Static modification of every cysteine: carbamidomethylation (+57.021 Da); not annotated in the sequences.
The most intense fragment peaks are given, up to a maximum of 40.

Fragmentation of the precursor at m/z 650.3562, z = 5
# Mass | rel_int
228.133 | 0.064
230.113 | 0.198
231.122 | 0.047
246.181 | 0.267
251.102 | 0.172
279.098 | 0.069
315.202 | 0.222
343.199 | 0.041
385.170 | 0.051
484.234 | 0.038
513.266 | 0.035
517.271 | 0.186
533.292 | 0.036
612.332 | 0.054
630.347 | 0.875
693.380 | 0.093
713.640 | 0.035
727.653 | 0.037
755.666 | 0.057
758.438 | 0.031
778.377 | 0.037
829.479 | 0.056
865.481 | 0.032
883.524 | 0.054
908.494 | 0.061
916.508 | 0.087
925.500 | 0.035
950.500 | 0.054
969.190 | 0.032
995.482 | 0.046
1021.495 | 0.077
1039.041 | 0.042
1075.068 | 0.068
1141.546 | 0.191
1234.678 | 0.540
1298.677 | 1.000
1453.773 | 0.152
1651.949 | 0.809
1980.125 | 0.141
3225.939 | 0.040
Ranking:
1. ASALGGAGGGDRNLASQIPGRVVNISAKPGTEVK [very likely, 90%]
Mods: none; Molecular formula: C137H235N45O46; Precursor error: +0.4 ppm; Species: Nitrososphaera viennensis; Neutral mass: 3246.745 Da
Labelled peaks:
ion	m/z
int NL	228.133
b3	230.113
y2	246.181
a4	315.202
b4	343.199
int PGTE	385.170
y5	533.292
y6-H2O	612.332
y6	630.347
y7	758.438
y8	829.479
y9	916.508
y30^3	969.190
y16	1651.949
y19	1980.125

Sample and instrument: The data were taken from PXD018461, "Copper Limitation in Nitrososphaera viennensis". Biological source: Nitrososphaera viennensis EN76. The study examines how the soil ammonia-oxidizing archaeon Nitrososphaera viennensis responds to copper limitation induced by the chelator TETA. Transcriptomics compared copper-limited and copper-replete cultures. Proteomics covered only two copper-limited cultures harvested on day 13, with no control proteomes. The sample: strain: EN76; material: cells; treatment: copper limitation (TETA chelator); time: 13 days; extract: TRIzol protein extract. Digestion of the proteins employed trypsin. The peptides were measured on Q Exactive Plus. Peaks come from MaxQuant's processed lists, in which most multiply charged fragments are given as 1+.